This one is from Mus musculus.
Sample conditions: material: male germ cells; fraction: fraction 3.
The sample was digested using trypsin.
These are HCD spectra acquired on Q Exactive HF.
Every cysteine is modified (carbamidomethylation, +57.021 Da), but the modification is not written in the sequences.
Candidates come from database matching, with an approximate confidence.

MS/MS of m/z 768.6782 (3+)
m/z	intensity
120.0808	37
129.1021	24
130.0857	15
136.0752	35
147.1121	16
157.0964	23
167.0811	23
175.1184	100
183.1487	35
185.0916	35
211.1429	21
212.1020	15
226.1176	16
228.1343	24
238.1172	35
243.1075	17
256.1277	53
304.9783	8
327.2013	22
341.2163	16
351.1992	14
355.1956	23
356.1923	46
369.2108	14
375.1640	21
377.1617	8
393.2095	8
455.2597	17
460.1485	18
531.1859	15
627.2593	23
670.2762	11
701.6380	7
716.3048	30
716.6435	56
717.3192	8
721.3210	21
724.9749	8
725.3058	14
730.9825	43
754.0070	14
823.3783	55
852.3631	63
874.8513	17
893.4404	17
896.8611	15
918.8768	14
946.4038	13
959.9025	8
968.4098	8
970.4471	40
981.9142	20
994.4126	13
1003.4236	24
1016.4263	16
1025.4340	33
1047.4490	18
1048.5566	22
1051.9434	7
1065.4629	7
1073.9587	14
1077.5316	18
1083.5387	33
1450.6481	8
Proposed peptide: IPSAVGYQPTLATDMGTMQER with a calcium ion in place of two protons (+37.947 Da); the site is not settled, 40%
Measured neutral mass: 2303.013 Da
Fragment annotation: 175.1184 is y1; 852.3631 is y7; 256.1277 is int. PSA; 730.9825 is y20(3+); 183.1487 is a2; 238.1172 is int. PSA-H2O; 136.0752 is imm Y; 228.1343 is int. AVG; 355.1956 is int. PSAV; 211.1429 is b2; 721.3210 is y6; 1047.4490 is y19(2+); 341.2163 is a4; 351.1992 is b4-H2O; 918.8768 is y16(2+); 369.2108 is b4; 959.9025 is y17-NH3(2+); 968.4098 is y17(2+)